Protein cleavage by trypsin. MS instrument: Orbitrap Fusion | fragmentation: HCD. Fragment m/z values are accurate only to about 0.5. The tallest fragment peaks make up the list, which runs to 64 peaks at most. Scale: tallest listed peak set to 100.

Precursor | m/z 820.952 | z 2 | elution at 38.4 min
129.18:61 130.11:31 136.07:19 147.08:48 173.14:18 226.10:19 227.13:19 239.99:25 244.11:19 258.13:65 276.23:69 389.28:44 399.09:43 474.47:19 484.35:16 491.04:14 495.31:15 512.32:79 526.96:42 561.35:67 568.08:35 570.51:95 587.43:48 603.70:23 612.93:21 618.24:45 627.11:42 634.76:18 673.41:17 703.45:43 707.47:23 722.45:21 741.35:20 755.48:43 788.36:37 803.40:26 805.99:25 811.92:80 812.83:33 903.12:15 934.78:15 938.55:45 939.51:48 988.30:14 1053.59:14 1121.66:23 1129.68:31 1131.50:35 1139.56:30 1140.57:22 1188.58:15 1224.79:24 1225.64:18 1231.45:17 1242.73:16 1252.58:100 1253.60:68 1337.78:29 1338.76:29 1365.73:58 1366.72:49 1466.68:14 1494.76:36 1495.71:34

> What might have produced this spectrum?
NQRIPLTDNSLIEK (confident, 99%)

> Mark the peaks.
129.18 = y1-H2O, 147.08 = y1, 226.10 = b2-NH3, 276.23 = y2, 389.28 = y3, 399.09 = b3, 484.35 = a4 or y4-H2O, 495.31 = b4-NH3, 512.32 = b4, 526.96 = b9++, 570.51 = b10++, 612.93 = y11-H2O++, 703.45 = y6, 722.45 = b6, 811.92 = parent-H2O++, 938.55 = b8, 1121.66 = b10-H2O, 1129.68 = y10, 1139.56 = b10, 1140.57 = b10 isotope, 1242.73 = y11, 1252.58 = b11, 1253.60 = b11 isotope, 1337.78 = a12, 1365.73 = b12, 1366.72 = b12 isotope, 1494.76 = b13, 1495.71 = b13 isotope

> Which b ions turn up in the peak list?
b3, b4, b6, b8, b9, b10, b11, b12 and b13.

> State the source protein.
Large ribosomal subunit protein uL30 (rpl7.S, A0A974HEA8), residues 162 to 175; it is shared, with other genes numbering 1.